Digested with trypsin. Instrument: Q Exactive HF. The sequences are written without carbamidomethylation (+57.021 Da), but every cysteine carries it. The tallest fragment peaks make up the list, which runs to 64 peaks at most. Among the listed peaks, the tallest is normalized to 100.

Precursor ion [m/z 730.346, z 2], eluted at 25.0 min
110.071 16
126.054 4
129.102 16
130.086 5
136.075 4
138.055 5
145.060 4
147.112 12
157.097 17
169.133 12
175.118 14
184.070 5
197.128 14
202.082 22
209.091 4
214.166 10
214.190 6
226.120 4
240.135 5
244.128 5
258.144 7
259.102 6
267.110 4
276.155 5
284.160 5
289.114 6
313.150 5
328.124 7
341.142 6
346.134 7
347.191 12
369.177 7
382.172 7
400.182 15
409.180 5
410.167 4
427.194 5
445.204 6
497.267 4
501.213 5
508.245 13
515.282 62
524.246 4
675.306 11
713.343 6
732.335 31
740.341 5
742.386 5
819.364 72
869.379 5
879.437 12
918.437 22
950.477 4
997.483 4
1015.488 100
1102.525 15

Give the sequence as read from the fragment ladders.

Precursor record: m/z 730.346 | charge 2+ | neutral mass 1458.677 Da.

y-ion ladder, read starting at the C-terminus, from H2O plus a proton (19.018):
y1 147.112: +128.094 = K
y2 276.155: +129.043 = E
y3 347.191: +71.036 = A
y5 515.282: +168.091 = perhaps A + P (order unknown)
y6 675.306: +160.024 = C(+57.02)
y7 732.335: +57.029 = G
y8 819.364: +87.029 = S
y9 918.437: +99.073 = V
y10 1015.488: +97.051 = P
y11 1102.525: +87.037 = S
From the last y ion up to MH+: 357.16 = a stretch of undetermined residues

The b-ion series, read from the N-terminus, with a start of 1.007 (one proton):
b ion 157.097: +156.090 = perhaps R, or G + V (order unknown)
b ion 244.128: +87.031 = S
b ion 445.204: +201.076 = perhaps N + S (order unknown)

The complement of y 1102.525 lies 114.04 from b 244.128: N

Putting the steps together: (156.090 Da)SNSPVSGC(168.091 Da)AEK. This is not a full sequence.

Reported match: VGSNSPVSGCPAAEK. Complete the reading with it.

The gap of 156.090 is VG, calculated 156.090.
The gap of 168.091 is PA, calculated 168.090.
Total: 1458.677 Da calculated, 1458.677 Da from the precursor.

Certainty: 99%
Fragment assignments:
  147.11 y1 +K
  276.16 y2 +E
  347.19 y3 +A
  515.28 y5 +PA
  675.31 y6 +C
  732.34 y7 +G
  819.36 y8 +S
  918.44 y9 +V
  1015.49 y10 +P
  508.25 y10++
  1102.53 y11 +S
  157.10 b2 +VG
  244.13 b3 +S
  445.20 b5 +NS
  130.09 y1-NH3
  258.14 y2-H2O
  497.27 y5-H2O
  997.48 y10-H2O
  226.12 b3-H2O
  341.14 b4-NH3
  427.19 b5-H2O
  524.25 b6-H2O
  129.10 a2
  145.06 internal-GS
  169.13 internal-PV-CO
  184.07 internal-SN-H2O
  197.13 internal-PV
  202.08 internal-SN
  240.14 internal-PAA
  259.10 internal-GSN
  284.16 internal-SPV
  289.11 internal-SNS
  346.13 internal-GSNS
  369.18 internal-PAAE
  501.21 internal-PVSGC